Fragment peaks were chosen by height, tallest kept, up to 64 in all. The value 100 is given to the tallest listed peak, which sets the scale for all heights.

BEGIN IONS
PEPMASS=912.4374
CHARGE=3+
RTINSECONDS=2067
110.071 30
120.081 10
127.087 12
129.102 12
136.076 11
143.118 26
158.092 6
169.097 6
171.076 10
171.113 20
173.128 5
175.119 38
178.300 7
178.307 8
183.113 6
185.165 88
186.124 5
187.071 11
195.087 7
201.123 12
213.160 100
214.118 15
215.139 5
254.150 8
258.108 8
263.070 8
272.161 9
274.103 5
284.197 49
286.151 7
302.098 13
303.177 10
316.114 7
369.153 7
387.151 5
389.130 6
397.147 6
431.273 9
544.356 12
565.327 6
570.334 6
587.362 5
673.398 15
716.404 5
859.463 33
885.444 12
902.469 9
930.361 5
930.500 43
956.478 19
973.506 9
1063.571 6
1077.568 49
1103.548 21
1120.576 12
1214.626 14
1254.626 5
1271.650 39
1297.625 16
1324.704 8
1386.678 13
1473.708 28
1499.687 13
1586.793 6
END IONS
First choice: unknown
Precursor neutral mass: 2734.290 Da

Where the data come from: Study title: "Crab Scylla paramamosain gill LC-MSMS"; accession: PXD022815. The specimen is from Scylla paramamosain. Gill proteins extracted with 8 M urea and sonication, cleaned up, separated by SDS-PAGE in five fractions, in-gel trypsin digestion, fractions pooled; C18 nanoLC with 194 min gradient on Orbitrap Fusion Lumos, DDA HCD; MaxQuant LFQ. The proteins had been digested by trypsin. Acquisition details: instrument Orbitrap Fusion Lumos, fragmentation HCD.